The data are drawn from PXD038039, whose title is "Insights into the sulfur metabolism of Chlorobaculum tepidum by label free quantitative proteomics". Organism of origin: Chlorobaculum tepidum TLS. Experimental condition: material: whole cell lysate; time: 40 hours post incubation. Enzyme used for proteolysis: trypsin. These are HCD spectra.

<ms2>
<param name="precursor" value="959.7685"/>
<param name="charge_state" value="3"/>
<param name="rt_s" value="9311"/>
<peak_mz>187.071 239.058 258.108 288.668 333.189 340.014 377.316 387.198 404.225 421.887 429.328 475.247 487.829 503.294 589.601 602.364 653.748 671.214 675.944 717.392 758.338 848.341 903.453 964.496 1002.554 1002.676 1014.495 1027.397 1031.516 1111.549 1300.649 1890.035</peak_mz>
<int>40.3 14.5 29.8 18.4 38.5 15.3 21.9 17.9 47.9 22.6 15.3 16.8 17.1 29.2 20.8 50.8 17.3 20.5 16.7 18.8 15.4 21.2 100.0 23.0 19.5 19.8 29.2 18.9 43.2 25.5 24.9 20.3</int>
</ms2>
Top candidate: DAATGDNIFYGEFLM[Oxidation]NAQGEDVVAGTR
Confidence in the match: 90%
Runners-up: none
Modified residues: oxidation on M15
Molecular formula: C123H185N33O45S
Calculated monoisotopic mass: 2876.2923 Da
Mass error: -3.0 ppm
From protein: Pyruvate, phosphate dikinase (ppd, Q8KBV0)
Residues: 282-308
Measured neutral mass: 2876.284 Da
Order not shown by the fragments: D1-A2, T4-I8, F9-A17, G19-E20, G25-R27
Fragment ions:
903.453	y9
602.364	y6
404.225	y4
1031.516	y10
187.071	b2
333.189	y3
258.108	b3
503.294	y5
1014.495	y10-NH3
717.392	y7
387.198	y4-NH3
758.338	b8